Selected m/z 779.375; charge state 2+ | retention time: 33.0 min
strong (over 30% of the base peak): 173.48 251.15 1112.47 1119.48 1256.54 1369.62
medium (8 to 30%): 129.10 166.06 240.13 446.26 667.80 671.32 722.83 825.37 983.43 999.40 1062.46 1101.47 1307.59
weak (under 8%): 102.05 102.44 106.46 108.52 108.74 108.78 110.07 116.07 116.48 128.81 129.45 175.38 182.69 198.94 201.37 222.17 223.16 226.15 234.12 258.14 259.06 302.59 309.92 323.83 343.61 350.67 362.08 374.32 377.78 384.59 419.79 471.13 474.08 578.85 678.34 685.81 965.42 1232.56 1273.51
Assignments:
y4 446.26
y13 1307.59
y14^2 722.83
b2 251.15
b8 825.37
b10 983.43
b11 1112.47
b13 1369.62
y12-H2O 1232.56
b10-H2O 965.42
a2 223.16
internal EK-H2O 240.13
internal EK 258.14
immonium E 102.05
immonium H 110.07
ID: IHGSDSVESAEKEIG
Confidence: 0.90
Elemental formula: C64H104N18O27 | Calculated mass: 1556.7318 Da | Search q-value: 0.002 | Protein match: Nucleoside diphosphate kinase A (NME1, P15531) | Position in protein: 117-131 | Precursor neutral mass: 1556.735 Da | Order taken from the database: G3-E8, S9-A10, K12-E13, I14-G15

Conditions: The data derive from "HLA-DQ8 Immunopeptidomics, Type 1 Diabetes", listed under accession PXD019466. Derived from Homo sapiens. Peptides presented by HLA-DQ8 were immunopurified from one EBV-transformed B lymphoblastoid cell line to identify linear, spliced and modified peptides. The design is a single sample split into HPLC fractions, with no comparison between conditions. Experimental condition: material: B lymphoblastoid cells (EBV-transformed), HLA-DQ8 immunopurified peptides; extract: anti-HLA-DQ immunoaffinity, acid elution. No protease step here; the peptides were measured undigested. The spectra were recorded on Orbitrap Fusion.